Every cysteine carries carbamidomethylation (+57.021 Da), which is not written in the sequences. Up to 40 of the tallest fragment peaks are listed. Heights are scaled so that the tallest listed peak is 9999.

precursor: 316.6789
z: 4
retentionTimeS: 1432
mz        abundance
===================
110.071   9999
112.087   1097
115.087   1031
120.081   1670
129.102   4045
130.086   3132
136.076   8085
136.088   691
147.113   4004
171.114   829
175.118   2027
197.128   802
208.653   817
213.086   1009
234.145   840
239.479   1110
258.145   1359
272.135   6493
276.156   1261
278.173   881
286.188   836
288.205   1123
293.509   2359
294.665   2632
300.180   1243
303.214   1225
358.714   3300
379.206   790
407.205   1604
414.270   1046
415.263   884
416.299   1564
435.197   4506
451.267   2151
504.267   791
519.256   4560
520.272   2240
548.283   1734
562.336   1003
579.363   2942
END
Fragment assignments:
147.113  y1 +K
303.214  y2 +R
416.299  y3 +I
208.653  y3 2+
579.363  y4 +Y
358.714  y5 2+ +H
239.479  y5 3+
272.135  b2 +RD
435.197  b3 +Y
548.283  b4 +L
129.102  y1-H2O
130.086  y1-NH3
286.188  y2-NH3
562.336  y4-NH3
407.205  a3
110.071  immonium H
112.087  immonium R-NH3
136.076  immonium Y
Candidates:
  RDYLHYIRK 99%
Modifications: none
Chemical formula: C58H90N18O14
Theoretical neutral mass: 1262.6884 Da
Error: -1.5 ppm
Explained intensity: 64%
Backbone bonds with an ion: 7 of 8
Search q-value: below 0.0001
Residues whose order the peaks leave open: R1-D2

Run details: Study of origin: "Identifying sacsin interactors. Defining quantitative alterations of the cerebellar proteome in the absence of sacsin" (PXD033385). The study covers Homo sapiens and Mus musculus. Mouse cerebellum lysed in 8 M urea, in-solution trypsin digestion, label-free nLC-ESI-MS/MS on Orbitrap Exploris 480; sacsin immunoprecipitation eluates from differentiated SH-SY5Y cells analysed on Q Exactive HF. Experimental condition: strain: C57BL/6; material: cerebellum; genotype: wild type; extract: whole tissue lysate (8 M urea); method: Orbitrap Exploris 480. The peptides come from proteins digested with trypsin. MS/MS fragmentation: HCD.